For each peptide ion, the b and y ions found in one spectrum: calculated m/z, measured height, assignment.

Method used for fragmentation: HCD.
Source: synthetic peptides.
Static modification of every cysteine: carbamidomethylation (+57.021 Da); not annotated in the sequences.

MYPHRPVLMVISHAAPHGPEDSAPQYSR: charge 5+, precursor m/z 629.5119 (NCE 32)
175.119	19	y1
229.113	4	b5 3+
262.151	5	y2
295.111	15	b2
325.666	70	y5 2+
392.164	5	b3
425.214	23	y3
497.768	4	b8 2+
553.273	29	y4
563.288	6	b9 2+
573.933	6	y16 3+
575.262	9	y10 2+
603.773	6	y11 2+
650.326	100	y5
665.678	5	b18 3+
669.365	4	b11 2+
672.302	9	y12 2+
720.829	10	y13 2+
779.386	9	b21 3+
782.377	5	b6
791.866	15	y15 2+
808.395	21	y7
808.396	21	b22 3+
852.447	6	b15 2+
860.395	17	y16 2+
903.911	19	y17 2+
923.422	14	y8
960.453	12	y18 2+
961.467	5	b26 3+
969.503	8	b17 2+
1009.988	6	y19 2+
1052.464	6	y9
1149.517	9	y10
1206.539	5	y11

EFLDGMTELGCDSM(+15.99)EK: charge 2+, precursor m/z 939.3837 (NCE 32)
147.113	12	y1
276.155	10	y2
277.118	85	b2
390.202	5	b3
423.191	14	y3
505.229	7	b4
510.223	34	y4
562.251	4	b5
625.250	21	y5
785.280	20	y6
794.339	4	b7
842.302	100	y7
955.386	62	y8
1084.429	37	y9
1185.476	61	y10
1316.517	16	y11
1373.538	32	y12
1488.565	29	y13
1601.649	7	y14

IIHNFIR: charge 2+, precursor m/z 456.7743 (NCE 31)
175.119	18	y1
227.175	3	b2
288.203	6	y2
343.690	100	y5 2+
364.234	8	b3
400.232	18	y6 2+
435.271	12	y3
478.277	1	b4
549.314	55	y4
625.346	1	b5
686.373	74	y5
799.457	9	y6

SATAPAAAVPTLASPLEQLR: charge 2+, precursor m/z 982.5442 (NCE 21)
175.119	2	y1
331.161	7	b4
499.251	6	b6
570.288	9	b7
641.325	16	b8
740.394	55	b9
755.441	5	y6
817.467	28	y16 2+
842.473	9	y7
913.510	8	y8
1051.578	3	b12
1122.615	3	b13
1209.647	2	b14
1224.695	100	y11
1323.763	13	y12
1394.800	10	y13
1465.837	2	y14
1633.927	8	y16

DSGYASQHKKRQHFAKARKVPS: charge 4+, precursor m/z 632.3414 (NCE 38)
106.050	15	y1
203.066	15	b2
203.103	41	y2
606.696	12	y15 3+
678.392	40	y17 3+
702.071	100	y18 3+
712.915	12	y12 2+
756.426	34	y19 3+
775.421	79	b20 3+
775.433	79	y20 3+
776.963	18	y13 2+
785.499	6	y7
804.444	9	y21 3+
841.010	18	y14 2+
856.536	13	y8
909.540	17	y15 2+
1003.605	6	y9

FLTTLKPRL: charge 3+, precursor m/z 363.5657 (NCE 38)
132.102	1	y1
193.132	1	y3 2+
257.179	3	y4 2+
261.160	5	b2
288.203	5	y2
313.721	3	y5 2+
362.207	1	b3
364.245	8	y6 2+
385.256	100	y3
414.769	5	y7 2+
479.298	2	b8 2+
513.351	77	y4
626.435	42	y5
727.482	27	y6
828.530	9	y7

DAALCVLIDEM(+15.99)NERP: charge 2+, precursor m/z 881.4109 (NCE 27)
187.071	16	b2
258.108	74	b3
272.172	15	y2
371.193	30	b4
401.214	6	y3
515.257	14	y4
531.223	22	b5
630.292	29	b6
662.293	9	y5
696.318	4	y11 2+
743.376	28	b7
791.335	27	y6
856.460	4	b8
906.362	88	y7
1019.446	80	y8
1132.530	100	y9
1231.599	48	y10
1391.629	55	y11
1504.713	6	y12

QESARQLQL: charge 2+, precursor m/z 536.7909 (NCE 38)
132.102	24	y1
258.108	9	b2
260.160	8	y2
286.643	3	b5 2+
345.140	2	b3
350.672	1	b6 2+
373.245	1	y3
407.214	6	b7 2+
471.244	25	b8 2+
572.279	39	b5
657.404	12	y5
700.337	15	b6
728.441	15	y6
813.421	27	b7
815.473	100	y7
941.480	4	b8
944.516	24	y8

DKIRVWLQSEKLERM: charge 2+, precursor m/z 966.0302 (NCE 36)
150.058	4	y1
244.129	12	b2
306.159	28	y2
357.213	8	b3
435.202	4	y3
513.314	18	b4
548.286	3	y4
612.383	3	b5
676.381	23	y5
692.391	4	b11 2+
748.933	11	b12 2+
787.927	5	y12 2+
798.462	6	b6
805.424	4	y6
813.454	6	b13 2+
844.469	6	y13 2+
891.505	29	b14 2+
908.517	100	y14 2+
911.546	7	b7
1020.514	9	y8
1039.605	7	b8
1133.598	12	y9
1255.679	10	b10
1319.678	13	y10
1418.746	9	y11

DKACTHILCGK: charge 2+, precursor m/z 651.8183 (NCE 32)
147.113	27	y1
204.134	67	y2
244.129	39	b2
315.166	34	b3
357.155	7	b6 2+
364.165	100	y3
413.697	8	b7 2+
414.723	3	y7 2+
475.197	10	b4
477.249	78	y4
494.739	13	y8 2+
530.257	48	y9 2+
550.255	4	b9 2+
578.766	5	b10 2+
590.333	38	y5
594.305	76	y10 2+
713.304	30	b6
727.392	51	y6
826.388	42	b7
828.440	43	y7
939.472	30	b8
988.470	60	y8
1059.507	89	y9
1099.502	13	b9
1156.524	9	b10

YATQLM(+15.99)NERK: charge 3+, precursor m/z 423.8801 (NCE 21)
147.113	1	y1
152.111	1	y2 2+
235.108	15	b2
273.653	1	y4 2+
303.214	1	y2
336.155	1	b3
347.171	1	y5 2+
403.713	4	y6 2+
464.214	1	b4
467.742	6	y7 2+
518.266	100	y8 2+
546.299	2	y4
553.785	63	y9 2+
562.264	1	b9 2+
577.298	1	b5
693.335	1	y5
806.419	2	y6
934.477	1	y7